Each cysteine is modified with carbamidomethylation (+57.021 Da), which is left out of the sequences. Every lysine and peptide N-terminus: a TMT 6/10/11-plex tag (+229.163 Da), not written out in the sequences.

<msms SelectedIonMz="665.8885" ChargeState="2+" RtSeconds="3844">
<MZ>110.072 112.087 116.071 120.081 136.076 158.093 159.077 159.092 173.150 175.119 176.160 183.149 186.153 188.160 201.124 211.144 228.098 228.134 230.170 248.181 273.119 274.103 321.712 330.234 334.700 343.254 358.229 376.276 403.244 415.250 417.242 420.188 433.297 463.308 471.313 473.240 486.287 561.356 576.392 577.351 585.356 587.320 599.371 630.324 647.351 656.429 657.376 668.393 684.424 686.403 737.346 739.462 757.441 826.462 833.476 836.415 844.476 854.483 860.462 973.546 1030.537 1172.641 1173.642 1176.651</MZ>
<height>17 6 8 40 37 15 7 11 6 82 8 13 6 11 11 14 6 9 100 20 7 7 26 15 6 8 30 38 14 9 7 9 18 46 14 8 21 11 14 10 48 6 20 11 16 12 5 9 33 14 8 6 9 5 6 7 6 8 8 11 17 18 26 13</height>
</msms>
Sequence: QLNVPLFDR
Reliability: 99%
Modifications: only the fixed ones | Elemental formula: C58[13C]4H100N15[15N]O16 | Precursor mass error: +1.3 ppm | Intensity explained: 44% | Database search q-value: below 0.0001 | Observed mass: 1329.762 Da | Order not shown by the fragments: P5-D8
Explained peaks: y1 (175.119), y5 (647.351), y7 (860.462), y8 (973.546), b1 (358.229), b2 (471.313), b3 (585.356), b4 (684.424), y1-17 (158.093), y2-17 (273.119), y3-17 (420.188), y5-17 (630.324), a1 (330.234), a4 (656.429), precursor-17^2 (657.376), int(PLFD) (473.240), immonium R-17 (112.087), immonium F (120.081), whole tag (230.170)
Likely interfering peptide: GQALSASADIDYLSK (3+), giving y1 (376.276), b2 (415.250), y2 (463.308), b3 (486.287), y3 (576.392), b4 (599.371), b5 (686.403), b6 (757.441), b7 (844.476), y5 (854.483), b9 (1030.537)

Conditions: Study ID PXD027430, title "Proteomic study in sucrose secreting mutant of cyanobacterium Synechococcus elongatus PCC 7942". The sample was prepared from Synechococcus elongatus PCC 7942 = FACHB-805. Recorded for this sample: strain: PCC 7942. Digestion enzyme: trypsin. Which instrument? Q Exactive HF.